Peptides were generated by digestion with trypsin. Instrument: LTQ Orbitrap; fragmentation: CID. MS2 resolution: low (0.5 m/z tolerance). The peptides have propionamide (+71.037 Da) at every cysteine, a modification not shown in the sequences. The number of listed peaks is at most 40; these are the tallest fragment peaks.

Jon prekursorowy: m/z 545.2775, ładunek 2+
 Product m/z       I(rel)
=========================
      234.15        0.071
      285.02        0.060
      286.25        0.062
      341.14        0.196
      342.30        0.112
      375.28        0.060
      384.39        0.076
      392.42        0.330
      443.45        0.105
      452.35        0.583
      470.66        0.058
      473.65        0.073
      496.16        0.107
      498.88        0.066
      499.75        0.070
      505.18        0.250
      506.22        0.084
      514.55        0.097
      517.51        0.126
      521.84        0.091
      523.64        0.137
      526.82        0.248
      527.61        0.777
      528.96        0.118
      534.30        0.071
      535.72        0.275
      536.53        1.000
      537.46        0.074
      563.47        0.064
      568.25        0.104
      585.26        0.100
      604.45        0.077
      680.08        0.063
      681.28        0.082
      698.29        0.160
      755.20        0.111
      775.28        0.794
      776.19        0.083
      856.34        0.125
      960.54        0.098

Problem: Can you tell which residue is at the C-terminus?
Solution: Residue: lysine (K).

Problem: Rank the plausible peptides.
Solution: DAQGNVIGTSK (0.99)

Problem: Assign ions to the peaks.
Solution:
| m/z | ion |
|---|---|
| 536.53 | p-H2O++ |
| 775.28 | y8 |
| 452.35 | y9++ |
| 392.42 | y4 |
| 505.18 | y5 |
| 698.29 | b7 |
| 856.34 | b9 |
| 755.20 | b8 |
| 568.25 | b6-NH3 |
| 585.26 | b6 |
| 506.22 | y5 M+1 |
| 776.19 | y8 M+1 |
| 681.28 | b7-NH3 |
| 604.45 | y6 |
| 234.15 | y2 |
| 680.08 | b7-H2O |
| 375.28 | y4-NH3 |

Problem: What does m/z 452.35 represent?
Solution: m/z 452.35 corresponds to y9++, i.e. the last 9 residues (QGNVIGTSK), charge 2+.

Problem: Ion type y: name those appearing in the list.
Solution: y2, y4, y5, y6, y8 and y9.